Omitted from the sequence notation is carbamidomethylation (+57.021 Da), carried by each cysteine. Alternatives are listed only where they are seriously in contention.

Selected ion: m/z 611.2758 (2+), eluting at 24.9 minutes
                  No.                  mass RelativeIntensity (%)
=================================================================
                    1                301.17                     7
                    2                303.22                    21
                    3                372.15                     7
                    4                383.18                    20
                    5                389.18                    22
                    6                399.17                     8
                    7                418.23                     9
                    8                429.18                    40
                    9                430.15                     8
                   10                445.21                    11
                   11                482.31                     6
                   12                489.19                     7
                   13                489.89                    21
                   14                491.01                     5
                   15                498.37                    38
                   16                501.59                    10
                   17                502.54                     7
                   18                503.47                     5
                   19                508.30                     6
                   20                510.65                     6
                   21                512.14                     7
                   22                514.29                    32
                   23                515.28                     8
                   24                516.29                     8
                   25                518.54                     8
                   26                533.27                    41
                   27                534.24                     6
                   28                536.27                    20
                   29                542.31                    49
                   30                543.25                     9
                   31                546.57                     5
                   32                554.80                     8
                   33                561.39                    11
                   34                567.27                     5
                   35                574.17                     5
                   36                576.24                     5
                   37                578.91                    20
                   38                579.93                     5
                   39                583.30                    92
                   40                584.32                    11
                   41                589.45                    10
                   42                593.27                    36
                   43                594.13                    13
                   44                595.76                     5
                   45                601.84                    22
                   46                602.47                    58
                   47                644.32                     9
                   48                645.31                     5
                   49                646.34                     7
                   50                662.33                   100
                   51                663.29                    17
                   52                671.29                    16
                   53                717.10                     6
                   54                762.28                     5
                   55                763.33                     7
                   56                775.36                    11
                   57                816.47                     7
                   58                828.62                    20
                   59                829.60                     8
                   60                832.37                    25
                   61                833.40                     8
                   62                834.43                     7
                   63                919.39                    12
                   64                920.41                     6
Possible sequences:
1) EPYGLEDDQR, probability 99%
Precursor error: +5.0 ppm | Matched intensity: 46% | Bonds covered: 7 of 9 | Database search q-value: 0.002 | Neutral mass: 1220.537 Da | Specificity: one end was not made by the enzyme | Order taken from the database: E1-P2, Q9-R10
Fragment annotation:
y5: 662.33
precursor-18^2: 602.47
b5-18: 542.31
y4: 533.27
b4-18: 429.18
y8^2: 498.37
y7: 832.37
y2: 303.22
y5 13C: 663.29
b6-18: 671.29
b8: 919.39
y6: 775.36
y3: 418.23
y5-18: 644.32
b5-18 13C: 543.25
y7 13C: 833.40
b3-18: 372.15
b8 13C: 920.41
y4 13C: 534.24

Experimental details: Sample details: run type: standard; material: synthetic tryptic peptide pool. The instrument in this experiment was Orbitrap Fusion ETD; ions were fragmented by CID. Fragment tolerance: 0.5 m/z. Material: synthetic peptides.